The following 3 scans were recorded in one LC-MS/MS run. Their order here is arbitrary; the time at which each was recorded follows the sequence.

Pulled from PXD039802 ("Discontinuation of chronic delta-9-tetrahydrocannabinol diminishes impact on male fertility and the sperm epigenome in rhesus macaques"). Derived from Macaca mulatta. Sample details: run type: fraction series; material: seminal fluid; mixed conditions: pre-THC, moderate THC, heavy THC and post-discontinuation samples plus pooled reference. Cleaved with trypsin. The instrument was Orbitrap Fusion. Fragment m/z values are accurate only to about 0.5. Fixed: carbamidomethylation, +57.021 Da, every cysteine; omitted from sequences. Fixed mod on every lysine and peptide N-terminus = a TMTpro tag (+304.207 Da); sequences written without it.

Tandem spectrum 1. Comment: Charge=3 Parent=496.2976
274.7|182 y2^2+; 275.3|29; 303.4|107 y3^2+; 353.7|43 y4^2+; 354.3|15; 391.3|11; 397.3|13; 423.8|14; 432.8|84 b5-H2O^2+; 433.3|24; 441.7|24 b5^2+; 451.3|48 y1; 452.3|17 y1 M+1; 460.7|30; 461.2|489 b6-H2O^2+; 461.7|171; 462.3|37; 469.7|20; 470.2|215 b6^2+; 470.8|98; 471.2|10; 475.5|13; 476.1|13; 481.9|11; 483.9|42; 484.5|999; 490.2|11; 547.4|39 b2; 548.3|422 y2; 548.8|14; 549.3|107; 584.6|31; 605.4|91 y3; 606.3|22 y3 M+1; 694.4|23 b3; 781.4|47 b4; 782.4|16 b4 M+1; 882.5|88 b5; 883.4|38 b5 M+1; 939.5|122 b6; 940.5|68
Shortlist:
- LEFSTGPK, 99%
RT (min): 67.5

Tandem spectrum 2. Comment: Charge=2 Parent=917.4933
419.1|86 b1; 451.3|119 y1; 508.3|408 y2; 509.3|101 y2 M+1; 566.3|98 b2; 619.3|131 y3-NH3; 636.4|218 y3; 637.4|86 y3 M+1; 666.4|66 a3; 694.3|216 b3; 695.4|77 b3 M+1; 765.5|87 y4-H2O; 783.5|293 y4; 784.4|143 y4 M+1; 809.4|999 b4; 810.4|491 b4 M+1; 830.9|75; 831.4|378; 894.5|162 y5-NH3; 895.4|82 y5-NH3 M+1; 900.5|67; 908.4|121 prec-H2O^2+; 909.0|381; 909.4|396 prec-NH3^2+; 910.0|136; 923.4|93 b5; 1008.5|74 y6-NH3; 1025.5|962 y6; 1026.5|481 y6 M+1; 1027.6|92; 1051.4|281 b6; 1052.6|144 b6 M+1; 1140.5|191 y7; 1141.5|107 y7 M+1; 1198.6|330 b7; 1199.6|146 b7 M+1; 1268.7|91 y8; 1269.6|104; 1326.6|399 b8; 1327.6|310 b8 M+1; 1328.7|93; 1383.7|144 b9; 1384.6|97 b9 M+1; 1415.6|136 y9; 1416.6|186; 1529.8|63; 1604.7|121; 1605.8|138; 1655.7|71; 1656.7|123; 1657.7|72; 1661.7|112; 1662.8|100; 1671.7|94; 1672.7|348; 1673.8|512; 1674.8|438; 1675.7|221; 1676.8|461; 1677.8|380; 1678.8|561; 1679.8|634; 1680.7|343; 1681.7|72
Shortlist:
- NFQDNQFQGK, 99%
RT (min): 57.6

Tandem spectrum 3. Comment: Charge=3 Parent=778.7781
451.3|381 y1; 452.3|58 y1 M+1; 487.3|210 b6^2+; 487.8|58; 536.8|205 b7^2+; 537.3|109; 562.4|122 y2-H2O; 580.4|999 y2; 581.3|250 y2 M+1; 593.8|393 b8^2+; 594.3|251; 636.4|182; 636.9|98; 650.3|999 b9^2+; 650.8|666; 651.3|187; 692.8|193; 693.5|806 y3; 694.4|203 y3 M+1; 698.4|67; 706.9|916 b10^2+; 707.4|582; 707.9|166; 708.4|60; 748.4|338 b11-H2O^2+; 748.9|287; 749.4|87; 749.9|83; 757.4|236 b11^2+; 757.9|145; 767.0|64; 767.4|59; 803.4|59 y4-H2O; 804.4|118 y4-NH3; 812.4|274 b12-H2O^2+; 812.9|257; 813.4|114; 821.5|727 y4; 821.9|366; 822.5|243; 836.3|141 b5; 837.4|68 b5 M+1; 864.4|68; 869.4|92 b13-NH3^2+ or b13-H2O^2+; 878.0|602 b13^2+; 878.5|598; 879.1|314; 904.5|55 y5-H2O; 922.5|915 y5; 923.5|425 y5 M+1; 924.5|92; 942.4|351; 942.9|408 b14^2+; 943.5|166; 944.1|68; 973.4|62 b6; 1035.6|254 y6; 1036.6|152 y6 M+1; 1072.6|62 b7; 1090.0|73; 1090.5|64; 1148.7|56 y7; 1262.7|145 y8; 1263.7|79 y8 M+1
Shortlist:
- ESVTDHVNLITQLEK, 99%
RT (min): 80.2